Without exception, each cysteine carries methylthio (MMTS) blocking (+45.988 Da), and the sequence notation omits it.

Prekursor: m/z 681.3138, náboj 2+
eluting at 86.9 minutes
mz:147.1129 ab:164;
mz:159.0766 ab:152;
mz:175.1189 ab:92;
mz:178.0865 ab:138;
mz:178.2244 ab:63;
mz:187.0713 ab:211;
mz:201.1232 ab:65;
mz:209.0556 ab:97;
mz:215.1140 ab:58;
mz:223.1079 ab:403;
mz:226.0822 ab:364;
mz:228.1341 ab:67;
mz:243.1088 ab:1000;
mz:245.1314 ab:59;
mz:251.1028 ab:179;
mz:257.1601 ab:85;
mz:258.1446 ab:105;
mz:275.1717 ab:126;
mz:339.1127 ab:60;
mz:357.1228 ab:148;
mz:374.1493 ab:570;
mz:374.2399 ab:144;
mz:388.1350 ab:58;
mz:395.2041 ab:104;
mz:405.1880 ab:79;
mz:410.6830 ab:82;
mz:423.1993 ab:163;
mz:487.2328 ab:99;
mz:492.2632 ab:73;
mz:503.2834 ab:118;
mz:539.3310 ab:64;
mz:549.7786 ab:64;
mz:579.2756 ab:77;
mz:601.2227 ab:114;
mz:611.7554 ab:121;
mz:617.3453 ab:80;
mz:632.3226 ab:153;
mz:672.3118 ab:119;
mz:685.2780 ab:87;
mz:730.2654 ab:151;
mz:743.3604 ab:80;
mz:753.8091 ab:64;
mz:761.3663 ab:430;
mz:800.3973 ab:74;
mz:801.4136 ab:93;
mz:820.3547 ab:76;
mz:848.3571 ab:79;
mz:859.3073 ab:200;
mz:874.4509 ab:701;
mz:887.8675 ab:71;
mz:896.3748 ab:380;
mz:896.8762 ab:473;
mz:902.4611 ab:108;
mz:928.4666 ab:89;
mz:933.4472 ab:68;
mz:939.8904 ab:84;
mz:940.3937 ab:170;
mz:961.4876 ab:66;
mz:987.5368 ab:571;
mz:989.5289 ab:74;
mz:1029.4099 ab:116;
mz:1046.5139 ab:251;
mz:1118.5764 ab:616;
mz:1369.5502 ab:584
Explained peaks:
* 147.11 = y1
* 539.33 = y5
* 801.41 = y7
* 902.46 = y8
* 1046.51 = y10
* 187.07 = b2
* 201.12 = y2-NH3
* 579.28 = y11-H2O 2+
* 159.08 = a2
* 672.31 = prec-H2O 2+
Candidate: DAEGSTCLHLAAK
Confidence: 90%
Not ruled out: none
Monoisotopic mass: 1360.6115 Da
Explained intensity: 11%
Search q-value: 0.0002
Protein match: Histone-lysine N-methyltransferase EHMT1 (Ehmt1, Q5DW34)

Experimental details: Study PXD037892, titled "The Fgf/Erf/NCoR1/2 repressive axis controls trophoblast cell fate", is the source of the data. Sampled organism(s): Mus musculus. Proteolytic enzyme: trypsin. Precursor fragmentation: HCD.